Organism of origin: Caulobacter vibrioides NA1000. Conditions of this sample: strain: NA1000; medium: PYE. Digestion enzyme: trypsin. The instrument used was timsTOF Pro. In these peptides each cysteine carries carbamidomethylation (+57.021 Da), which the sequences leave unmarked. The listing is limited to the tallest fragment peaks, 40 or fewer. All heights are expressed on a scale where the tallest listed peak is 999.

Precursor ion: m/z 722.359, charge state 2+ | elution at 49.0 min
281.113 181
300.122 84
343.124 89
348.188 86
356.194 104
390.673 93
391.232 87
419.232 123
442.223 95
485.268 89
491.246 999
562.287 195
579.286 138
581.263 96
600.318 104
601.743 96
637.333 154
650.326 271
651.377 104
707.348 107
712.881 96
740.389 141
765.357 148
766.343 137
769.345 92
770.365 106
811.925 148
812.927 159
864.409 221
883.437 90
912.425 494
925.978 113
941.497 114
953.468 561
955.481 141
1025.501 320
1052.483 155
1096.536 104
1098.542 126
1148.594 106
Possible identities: {"ALYALFDANGFGGK": 0.90}
Modifications: none
Calculated mass: 1442.7194 Da
Share of listed intensity explained: 26%
Backbone bonds with an ion: 6 of 13
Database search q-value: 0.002
Protein's organism: Caulobacter vibrioides
Precursor neutral mass: 1442.703 Da
Termini: one end was not made by the enzyme
Order taken from the database: A1-Y3, N9-K14
Peak assignments: 912.425 (y9); 1025.501 (y10); 650.326 (y7); 765.357 (y8); 579.286 (y6); 419.232 (b4); 1096.536 (y11); 391.232 (a4); 348.188 (b3)